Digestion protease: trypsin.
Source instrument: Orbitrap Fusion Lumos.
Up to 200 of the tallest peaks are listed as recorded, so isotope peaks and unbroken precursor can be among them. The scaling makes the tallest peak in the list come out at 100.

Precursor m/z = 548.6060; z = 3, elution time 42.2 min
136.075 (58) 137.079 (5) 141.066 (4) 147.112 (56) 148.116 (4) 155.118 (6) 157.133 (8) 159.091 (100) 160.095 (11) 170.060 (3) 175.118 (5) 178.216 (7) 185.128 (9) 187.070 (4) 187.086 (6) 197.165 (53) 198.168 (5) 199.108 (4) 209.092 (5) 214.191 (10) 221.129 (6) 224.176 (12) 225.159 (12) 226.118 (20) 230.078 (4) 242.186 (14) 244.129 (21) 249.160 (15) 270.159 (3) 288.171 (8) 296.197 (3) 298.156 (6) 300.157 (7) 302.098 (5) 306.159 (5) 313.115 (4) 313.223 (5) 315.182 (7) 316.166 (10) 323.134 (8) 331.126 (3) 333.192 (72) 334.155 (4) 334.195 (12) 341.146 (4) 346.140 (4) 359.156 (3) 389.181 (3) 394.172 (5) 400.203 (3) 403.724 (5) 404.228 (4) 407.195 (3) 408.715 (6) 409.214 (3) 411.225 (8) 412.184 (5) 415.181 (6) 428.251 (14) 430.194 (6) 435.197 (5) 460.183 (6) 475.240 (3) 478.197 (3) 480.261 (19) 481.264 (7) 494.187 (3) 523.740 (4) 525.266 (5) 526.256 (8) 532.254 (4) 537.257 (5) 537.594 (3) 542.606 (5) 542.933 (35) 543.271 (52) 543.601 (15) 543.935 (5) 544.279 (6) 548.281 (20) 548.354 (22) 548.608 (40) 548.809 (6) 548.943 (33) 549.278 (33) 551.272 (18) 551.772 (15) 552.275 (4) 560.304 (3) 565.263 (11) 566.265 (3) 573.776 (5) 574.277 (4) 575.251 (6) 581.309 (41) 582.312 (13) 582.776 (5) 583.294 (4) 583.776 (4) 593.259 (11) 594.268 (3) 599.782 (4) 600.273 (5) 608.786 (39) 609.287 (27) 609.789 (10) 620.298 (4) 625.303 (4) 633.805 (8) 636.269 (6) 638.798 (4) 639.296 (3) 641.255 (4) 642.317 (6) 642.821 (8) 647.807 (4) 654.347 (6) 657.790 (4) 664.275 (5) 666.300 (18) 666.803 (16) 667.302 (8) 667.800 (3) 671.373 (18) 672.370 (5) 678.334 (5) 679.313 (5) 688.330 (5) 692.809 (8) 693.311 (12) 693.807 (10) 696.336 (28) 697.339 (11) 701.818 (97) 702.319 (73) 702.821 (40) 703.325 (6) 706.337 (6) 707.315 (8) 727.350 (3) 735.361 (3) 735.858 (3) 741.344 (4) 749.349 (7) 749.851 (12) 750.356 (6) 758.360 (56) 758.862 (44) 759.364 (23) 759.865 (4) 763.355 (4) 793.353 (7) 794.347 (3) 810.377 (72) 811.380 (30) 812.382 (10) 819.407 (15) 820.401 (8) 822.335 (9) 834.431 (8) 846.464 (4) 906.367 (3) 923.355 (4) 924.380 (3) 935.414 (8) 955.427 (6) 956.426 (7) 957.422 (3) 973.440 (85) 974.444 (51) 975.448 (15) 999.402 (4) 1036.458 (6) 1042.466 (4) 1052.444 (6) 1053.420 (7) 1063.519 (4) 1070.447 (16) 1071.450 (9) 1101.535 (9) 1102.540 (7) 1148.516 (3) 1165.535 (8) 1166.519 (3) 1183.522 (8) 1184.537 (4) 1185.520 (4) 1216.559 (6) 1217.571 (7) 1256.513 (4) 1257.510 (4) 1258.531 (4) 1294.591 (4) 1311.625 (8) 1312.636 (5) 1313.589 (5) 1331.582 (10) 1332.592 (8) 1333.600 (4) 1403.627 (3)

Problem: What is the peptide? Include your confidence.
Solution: KIADDKYNDTFWK
Est. probability: 0.99

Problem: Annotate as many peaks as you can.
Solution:
* 159.091 = Imm-W
* 701.818 = y11^2+
* 973.440 = y7
* 702.319 = y11^2+ iso1
* 333.192 = y2
* 810.377 = y6
* 136.075 = Imm-Y
* 147.112 = y1
* 758.360 = y12^2+
* 543.271 = b5
* 974.444 = y7 iso1
* 758.862 = y12^2+ iso1
* 581.309 = y4
* 548.608 = parent^3+
* 702.821 = y11^2+ iso2
* 608.786 = y9^2+
* 542.933 = parent-NH3^3+
* 549.278 = parent^3+ iso2
* 548.943 = parent^3+ iso1
* 811.380 = y6 iso1
* 696.336 = y5
* 609.287 = y9^2+ iso1
* 759.364 = y12^2+ iso2
* 244.129 = int DK
* 480.261 = y3
* 666.300 = y10^2+
* 551.272 = y8^2+
* 671.373 = b6
* 666.803 = y10^2+ iso1
* 975.448 = y7 iso2
* 551.772 = y8^2+ iso1
* 428.251 = b4
* 242.186 = b2
* 582.312 = y4 iso1
* 334.195 = y2 iso1
* 749.851 = y12-NH3^2+
* 225.159 = b2-NH3
* 224.176 = b2-H2O
* 693.311 = y11-NH3^2+
* 160.095 = Imm-W iso1
* 697.339 = y5 iso1
* 1331.582 = y10
* 812.382 = y6 iso2
* 693.807 = y11-NH3^2+ iso1
* 609.789 = y9^2+ iso2
* 214.191 = a2
* 316.166 = y2-NH3
* 1101.535 = y8
* 185.128 = int IA
* 667.302 = y10^2+ iso2
* 692.809 = y11-H2O^2+
* 834.431 = b7
* 1311.625 = b11
* 526.256 = b5-NH3
* 157.133 = int IA-CO
* 1332.592 = y10 iso1
* 411.225 = b4-NH3
* 749.349 = b12^2+
* 1102.540 = y8 iso1
* 315.182 = y2-H2O
* 793.353 = y6-NH3
* 481.264 = y3 iso1
* 300.157 = int IAD
* 1217.571 = y9 iso1
* 430.194 = int ADDK
* 544.279 = b5 iso1
* 750.356 = y12-NH3^2+ iso1
* 1216.559 = y9
* 415.181 = int IADD
* 408.715 = b7-H2O^2+
* 703.325 = y11^2+ iso3
* 955.427 = y7-H2O
* 654.347 = b6-NH3
* 302.098 = int ADD
* 542.606 = parent-H2O^3+
* 306.159 = int FW-CO
* 672.370 = b6 iso1
* 1313.589 = y10-H2O
* 313.223 = b3
* 600.273 = y9-NH3^2+
* 679.313 = y5-NH3
* 525.266 = b5-H2O
* 1312.636 = b11 iso1
* 573.776 = b10-H2O^2+
* 137.079 = Imm-Y iso1
* 582.776 = b10^2+
* 532.254 = b9^2+
* 523.740 = b9-NH3^2+
* 230.078 = int ND
* 657.790 = y10-NH3^2+
* 1294.591 = b11-NH3
* 574.277 = b10-H2O^2+ iso1
* 647.807 = b11-NH3^2+
* 148.116 = y1 iso1
* 187.070 = int AD
* 313.115 = int NDT-H2O
* 552.275 = y8^2+ iso2
* 334.155 = int FW
* 599.782 = y9-H2O^2+
* 1333.600 = y10 iso2
* 759.865 = y12^2+ iso3
* 359.156 = int DDK
* 409.214 = b7-H2O^2+ iso1
* 331.126 = int NDT
* 478.197 = int NDTF
* 296.197 = b3-NH3
* 667.800 = y10^2+ iso3
* 494.187 = int YNDT
* 407.195 = int DKY

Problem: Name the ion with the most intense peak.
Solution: That's Imm-W at m/z 159.091, in other words the immonium ion of tryptophan.

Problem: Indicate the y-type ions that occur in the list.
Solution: y1, y2, y3, y4, y5, y6, y7, y8, y9, y10, y11 and y12.

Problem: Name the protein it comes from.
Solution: Endoplasmin (HSP90B1, P14625), residues 474 to 486.

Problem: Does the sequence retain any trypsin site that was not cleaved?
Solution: Number missed: 2, directly after K1 and K6.